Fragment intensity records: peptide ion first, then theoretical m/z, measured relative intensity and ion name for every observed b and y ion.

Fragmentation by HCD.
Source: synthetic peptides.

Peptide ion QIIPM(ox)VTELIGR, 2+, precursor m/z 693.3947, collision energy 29
  175.12 -> 2 [y1]
  232.14 -> 5 [y2]
  242.15 -> 55 [b2]
  345.22 -> 2 [y3]
  355.23 -> 19 [b3]
  458.31 -> 3 [y4]
  467.75 -> 2 [y8²⁺]
  516.28 -> 91 [y9²⁺]
  572.82 -> 13 [y10²⁺]
  587.35 -> 3 [y5]
  688.40 -> 11 [y6]
  787.47 -> 10 [y7]
  934.50 -> 5 [y8]
  1031.56 -> 100 [y9]
  1144.64 -> 15 [y10]

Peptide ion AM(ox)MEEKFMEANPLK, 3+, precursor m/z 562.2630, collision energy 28
  147.11 -> 11 [y1]
  219.08 -> 22 [b2]
  260.20 -> 2 [y2]
  350.12 -> 3 [b3]
  357.25 -> 13 [y3]
  401.71 -> 2 [y7²⁺]
  442.19 -> 1 [b7²⁺]
  471.29 -> 6 [y4]
  475.24 -> 2 [y8²⁺]
  479.16 -> 2 [b4]
  539.29 -> 6 [y9²⁺]
  542.33 -> 13 [y5]
  603.81 -> 13 [y10²⁺]
  608.21 -> 2 [b5]
  664.77 -> 3 [b11²⁺]
  668.33 -> 17 [y11²⁺]
  671.37 -> 23 [y6]
  733.85 -> 100 [y12²⁺]
  736.30 -> 2 [b6]
  802.41 -> 18 [y7]
  807.37 -> 9 [y13²⁺]
  883.37 -> 4 [b7]
  949.48 -> 15 [y8]
  1077.58 -> 2 [y9]
  1206.62 -> 2 [y10]

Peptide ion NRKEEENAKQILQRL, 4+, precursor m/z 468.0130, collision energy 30
  132.10 -> 7 [y1]
  264.65 -> 6 [b4²⁺]
  265.18 -> 4 [y4²⁺]
  271.15 -> 6 [b2]
  288.20 -> 7 [y2]
  321.72 -> 1 [y5²⁺]
  329.17 -> 6 [b5²⁺]
  367.19 -> 4 [b9³⁺]
  393.69 -> 6 [b6²⁺]
  399.25 -> 12 [b3]
  409.87 -> 25 [b10³⁺]
  416.26 -> 73 [y3]
  447.57 -> 13 [b11³⁺]
  449.80 -> 3 [y7²⁺]
  450.71 -> 6 [b7²⁺]
  485.31 -> 3 [y8²⁺]
  486.23 -> 19 [b8²⁺]
  528.29 -> 4 [b4]
  529.35 -> 100 [y4]
  550.28 -> 49 [b9²⁺]
  606.86 -> 3 [y10²⁺]
  614.31 -> 34 [b10²⁺]
  642.43 -> 54 [y5]
  657.33 -> 3 [b5]
  670.85 -> 9 [b11²⁺]
  770.49 -> 16 [y6]
  786.37 -> 3 [b6]
  900.42 -> 3 [b7]
  971.45 -> 7 [b8]

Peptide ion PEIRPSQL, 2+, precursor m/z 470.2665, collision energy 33
  132.10 -> 15 [y1]
  227.10 -> 40 [b2]
  248.65 -> 2 [b4²⁺]
  260.16 -> 2 [y2]
  297.17 -> 1 [b5²⁺]
  340.19 -> 4 [b3]
  340.69 -> 3 [b6²⁺]
  347.19 -> 1 [y3]
  404.72 -> 17 [b7²⁺]
  444.25 -> 10 [y4]
  496.29 -> 15 [b4]
  593.34 -> 2 [b5]
  600.35 -> 27 [y5]
  680.37 -> 15 [b6]
  713.43 -> 92 [y6]
  808.43 -> 21 [b7]
  842.47 -> 100 [y7]

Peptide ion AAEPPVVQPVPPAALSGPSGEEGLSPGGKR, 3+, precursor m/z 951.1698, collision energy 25
  143.08 -> 13 [b2]
  272.12 -> 4 [b3]
  369.18 -> 9 [b4]
  514.31 -> 9 [y5]
  565.30 -> 22 [b6]
  601.34 -> 4 [y6]
  635.82 -> 9 [y13²⁺]
  664.37 -> 39 [b7]
  707.85 -> 9 [y15²⁺]
  792.43 -> 35 [b8]
  932.48 -> 65 [y20²⁺]
  988.55 -> 9 [b10]
  1030.54 -> 100 [y22²⁺]
  1086.55 -> 48 [y11]
  1094.57 -> 39 [y23²⁺]
  1144.11 -> 35 [y24²⁺]
  1242.17 -> 26 [y26²⁺]
  1270.64 -> 9 [y13]
  1290.69 -> 13 [y27²⁺]

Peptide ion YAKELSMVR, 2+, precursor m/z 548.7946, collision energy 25
  175.12 -> 6 [y1]
  235.11 -> 11 [b2]
  274.19 -> 2 [y2]
  363.20 -> 7 [b3]
  405.23 -> 3 [y3]
  431.74 -> 100 [y7²⁺]
  467.26 -> 31 [y8²⁺]
  492.25 -> 23 [b4]
  605.34 -> 36 [y5]
  692.36 -> 2 [b6]
  734.39 -> 55 [y6]
  823.40 -> 1 [b7]
  862.48 -> 24 [y7]
  922.47 -> 2 [b8]
  933.52 -> 5 [y8]

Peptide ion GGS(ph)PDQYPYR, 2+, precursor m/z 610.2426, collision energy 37
  175.12 -> 62 [y1]
  282.05 -> 12 [b3]
  338.18 -> 8 [y2]
  435.24 -> 100 [y3]
  469.72 -> 8 [y7²⁺]
  598.30 -> 72 [y4]
  726.36 -> 88 [y5]
  841.38 -> 45 [y6]
  938.44 -> 33 [y7]

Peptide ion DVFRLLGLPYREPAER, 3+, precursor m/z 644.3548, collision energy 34
  175.12 -> 100 [y1]
  215.10 -> 14 [b2]
  304.16 -> 2 [y2]
  375.20 -> 2 [y3]
  379.20 -> 2 [y6²⁺]
  472.25 -> 29 [y4]
  509.26 -> 11 [y8²⁺]
  518.27 -> 9 [b4]
  565.80 -> 3 [y9²⁺]
  594.31 -> 21 [y10²⁺]
  601.29 -> 11 [y5]
  631.36 -> 3 [b5]
  650.85 -> 23 [y11²⁺]
  665.89 -> 8 [b11²⁺]
  707.40 -> 28 [y12²⁺]
  730.41 -> 15 [b12²⁺]
  744.44 -> 3 [b6]
  801.46 -> 22 [b7]
  814.45 -> 9 [b14²⁺]
  878.97 -> 43 [b15²⁺]
  914.55 -> 20 [b8]

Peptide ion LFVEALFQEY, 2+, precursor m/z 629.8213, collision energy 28
  182.08 -> 100 [y1]
  261.16 -> 42 [b2]
  311.12 -> 24 [y2]
  360.23 -> 14 [b3]
  439.18 -> 12 [y3]
  560.31 -> 54 [b5]
  586.25 -> 19 [y4]
  673.39 -> 54 [b6]
  820.46 -> 20 [b7]
  948.52 -> 12 [b8]
  1077.56 -> 12 [b9]

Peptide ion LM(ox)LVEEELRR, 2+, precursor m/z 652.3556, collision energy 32
  175.12 -> 100 [y1]
  261.13 -> 67 [b2]
  331.22 -> 5 [y2]
  351.70 -> 24 [y5²⁺]
  374.21 -> 34 [b3]
  416.22 -> 7 [y6²⁺]
  444.30 -> 30 [y3]
  465.75 -> 18 [y7²⁺]
  473.28 -> 7 [b4]
  522.30 -> 68 [y8²⁺]
  573.35 -> 24 [y4]
  595.81 -> 16 [y9²⁺]
  602.32 -> 4 [b5]
  702.39 -> 25 [y5]
  731.36 -> 2 [b6]
  831.43 -> 37 [y6]
  930.50 -> 25 [y7]
  1043.58 -> 29 [y8]
  1129.59 -> 14 [b9]

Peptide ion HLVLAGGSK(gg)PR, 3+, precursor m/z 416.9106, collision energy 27
  175.12 -> 19 [y1]
  251.15 -> 34 [b2]
  257.66 -> 5 [y3²⁺]
  267.67 -> 14 [b5²⁺]
  272.17 -> 100 [y2]
  296.18 -> 11 [b6²⁺]
  301.17 -> 23 [y4²⁺]
  329.69 -> 24 [y5²⁺]
  350.22 -> 51 [b3]
  358.20 -> 17 [y6²⁺]
  393.71 -> 9 [y7²⁺]
  463.30 -> 88 [b4]
  514.31 -> 26 [y3]
  534.34 -> 20 [b5]
  591.36 -> 18 [b6]
  601.34 -> 36 [y4]
  648.38 -> 13 [b7]
  658.36 -> 33 [y5]
  715.38 -> 76 [y6]
  735.41 -> 10 [b8]
  786.42 -> 18 [y7]

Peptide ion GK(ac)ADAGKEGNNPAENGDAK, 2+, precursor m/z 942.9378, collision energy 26
  218.15 -> 100 [y2]
  228.13 -> 63 [b2]
  390.20 -> 51 [y4]
  414.20 -> 19 [b4]
  485.24 -> 20 [b5]
  504.24 -> 24 [y5]
  670.35 -> 16 [b7]
  736.34 -> 61 [y15²⁺]
  793.86 -> 24 [y16²⁺]
  799.39 -> 47 [b8]
  801.37 -> 61 [y8]
  829.37 -> 51 [y17²⁺]
  1084.50 -> 51 [b11]
  1086.48 -> 26 [y11]
  1215.52 -> 26 [y12]
  1381.63 -> 25 [b14]
  1471.68 -> 21 [y15]
  1667.73 -> 21 [b17]

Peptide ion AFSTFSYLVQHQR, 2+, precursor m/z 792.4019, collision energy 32
  175.12 -> 13 [y1]
  219.11 -> 40 [b2]
  303.18 -> 17 [y2]
  306.14 -> 11 [b3]
  407.19 -> 5 [b4]
  440.24 -> 28 [y3]
  472.26 -> 6 [y7²⁺]
  515.78 -> 9 [y8²⁺]
  554.26 -> 1 [b5]
  568.30 -> 48 [y4]
  589.31 -> 12 [y9²⁺]
  639.83 -> 8 [y10²⁺]
  641.29 -> 2 [b6]
  667.36 -> 51 [y5]
  683.35 -> 17 [y11²⁺]
  756.88 -> 4 [y12²⁺]
  780.45 -> 56 [y6]
  943.51 -> 58 [y7]
  1030.54 -> 100 [y8]
  1177.61 -> 59 [y9]
  1278.66 -> 24 [y10]
  1365.69 -> 34 [y11]